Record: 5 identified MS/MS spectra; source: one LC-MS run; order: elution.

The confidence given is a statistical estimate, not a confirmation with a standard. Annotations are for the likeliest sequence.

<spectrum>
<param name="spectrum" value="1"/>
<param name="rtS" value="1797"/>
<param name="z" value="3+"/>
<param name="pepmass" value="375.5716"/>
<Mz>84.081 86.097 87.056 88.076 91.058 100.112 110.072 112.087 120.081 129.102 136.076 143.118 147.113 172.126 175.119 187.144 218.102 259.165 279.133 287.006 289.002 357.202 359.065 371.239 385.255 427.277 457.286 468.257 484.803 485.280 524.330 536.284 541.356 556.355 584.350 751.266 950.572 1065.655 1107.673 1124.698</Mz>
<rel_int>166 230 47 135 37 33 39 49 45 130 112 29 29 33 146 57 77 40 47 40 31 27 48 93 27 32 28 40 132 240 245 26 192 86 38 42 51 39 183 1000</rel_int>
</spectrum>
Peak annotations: 175.119 y1 +R; 541.356 y4 +PLR; 484.803 y8 2+; 371.239 b3 +RTI; 485.280 b4 +N; 584.350 b5 +V; 427.277 y3-NH3; 524.330 y4-NH3; 468.257 b4-NH3; 457.286 a4; 556.355 a5; 1124.698 prec; 86.097 imm(L/I); 87.056 imm(N); 112.087 imm(R-NH3)
Best match: RTINVPLRR, probability 0.99

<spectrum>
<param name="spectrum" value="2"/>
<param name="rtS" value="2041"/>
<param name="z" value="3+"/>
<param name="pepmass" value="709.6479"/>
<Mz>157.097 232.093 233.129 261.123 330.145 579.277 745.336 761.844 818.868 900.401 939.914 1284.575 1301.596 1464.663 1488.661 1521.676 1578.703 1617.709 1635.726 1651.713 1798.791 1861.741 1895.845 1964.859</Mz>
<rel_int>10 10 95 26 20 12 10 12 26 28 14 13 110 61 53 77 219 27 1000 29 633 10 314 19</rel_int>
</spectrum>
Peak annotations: 579.277 y12 2+; 1301.596 y14 +GS; 1464.663 y15 +Y; 1521.676 y16 +G; 1578.703 y17 +G; 1635.726 y18 +G; 1798.791 y19 +Y; 1895.845 y20 +P; 232.093 b3 +SGS; 1284.575 y14-NH3; 1617.709 y18-H2O; 939.914 y20-NH3 2+; 1964.859 y21-H2O; 233.129 internal-PY-CO; 261.123 internal-PY
Best match: SGSPYGGGYGSGGGSGGYGSRRF, probability 0.90

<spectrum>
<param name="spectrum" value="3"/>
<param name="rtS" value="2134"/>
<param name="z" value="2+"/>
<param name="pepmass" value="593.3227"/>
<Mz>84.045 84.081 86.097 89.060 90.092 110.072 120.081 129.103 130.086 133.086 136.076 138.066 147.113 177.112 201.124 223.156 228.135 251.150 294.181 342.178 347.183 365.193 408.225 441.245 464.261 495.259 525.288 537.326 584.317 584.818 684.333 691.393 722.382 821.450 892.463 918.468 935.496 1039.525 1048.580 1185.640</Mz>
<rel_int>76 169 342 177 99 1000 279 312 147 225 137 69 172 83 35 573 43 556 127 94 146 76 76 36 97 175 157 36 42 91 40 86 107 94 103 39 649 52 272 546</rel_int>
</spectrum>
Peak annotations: 147.113 y1 +K; 294.181 y2 +F; 408.225 y3 +N; 495.259 y4 +S; 722.382 y6 +QV; 821.450 y7 +V; 935.496 y8 +N; 1048.580 y9 +L; 251.150 b2 +HL; 365.193 b3 +N; 464.261 b4 +V; 691.393 b6 +QV; 892.463 b8 +SN; 1039.525 b9 +F; 129.103 y1-H2O; 130.086 y1-NH3; 918.468 y8-NH3; 347.183 b3-H2O; 223.156 a2; 584.317 prec-H2O 2+; 1185.640 prec; 228.135 internal-LN; 342.178 internal-NVQ; 441.245 internal-NVQV; 84.045 imm(Q-NH3); 84.081 imm(K-NH3); 86.097 imm(L/I); 110.072 imm(H); 120.081 imm(F)
Best match: HLNVQVSNFK, probability 0.99

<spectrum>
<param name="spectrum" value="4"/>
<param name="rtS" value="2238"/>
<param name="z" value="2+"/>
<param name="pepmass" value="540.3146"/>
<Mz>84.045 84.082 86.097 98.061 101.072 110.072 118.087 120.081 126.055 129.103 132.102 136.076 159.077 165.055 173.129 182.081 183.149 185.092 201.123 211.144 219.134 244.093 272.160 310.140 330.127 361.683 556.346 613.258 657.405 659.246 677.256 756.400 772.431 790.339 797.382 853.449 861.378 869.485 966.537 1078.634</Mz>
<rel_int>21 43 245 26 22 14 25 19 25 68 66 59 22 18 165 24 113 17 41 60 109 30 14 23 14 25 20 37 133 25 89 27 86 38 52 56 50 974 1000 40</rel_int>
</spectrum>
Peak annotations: 132.102 y1 +I; 657.405 y5; 772.431 y6 +D; 869.485 y7 +P; 966.537 y8 +P; 211.144 b2 +IP; 183.149 a2; 244.093 internal-DQ; 310.140 internal-PPD; 84.045 imm(Q-NH3); 86.097 imm(L/I); 101.072 imm(Q)
Best match: IPPDQQRLI, probability 0.95

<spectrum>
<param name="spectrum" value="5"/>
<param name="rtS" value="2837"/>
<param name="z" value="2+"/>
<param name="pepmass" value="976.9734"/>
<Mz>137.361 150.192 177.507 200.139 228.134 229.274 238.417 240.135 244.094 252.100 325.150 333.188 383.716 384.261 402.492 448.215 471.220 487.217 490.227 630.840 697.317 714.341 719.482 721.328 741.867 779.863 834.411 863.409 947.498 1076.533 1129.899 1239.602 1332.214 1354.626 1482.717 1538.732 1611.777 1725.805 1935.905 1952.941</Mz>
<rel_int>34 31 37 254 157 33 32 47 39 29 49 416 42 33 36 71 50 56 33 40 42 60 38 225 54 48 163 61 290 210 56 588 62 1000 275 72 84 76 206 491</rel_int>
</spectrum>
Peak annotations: 721.328 y6; 834.411 y7 +L; 947.498 y8 +L; 1076.533 y9 +E; 1239.602 y10 +Y; 200.139 b2 +KA; 697.317 b6-NH3; 1952.941 prec
Best match: KADRDQYELLCLDNTR, probability 0.90
Another precursor seems to contribute: NLNEKTGEITTKDDLDF, 2+, precursor 976.98. Ions: 228.134 b2; 471.220 b4; 1354.626 y12; 1611.777 y14; 1725.805 y15

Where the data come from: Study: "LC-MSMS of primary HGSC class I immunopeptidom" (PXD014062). Material from Homo sapiens was analysed. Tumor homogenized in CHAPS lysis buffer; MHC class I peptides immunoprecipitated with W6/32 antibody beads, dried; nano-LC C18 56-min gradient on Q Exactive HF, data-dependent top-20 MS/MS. Conditions of this sample: material: ovarian tumor tissue; clinical group: high-grade serous ovarian carcinoma; extract: MHC class I immunoprecipitated peptides (W6/32). Which protease was used? None; the peptides were measured undigested. MS/MS acquired on Q Exactive HF.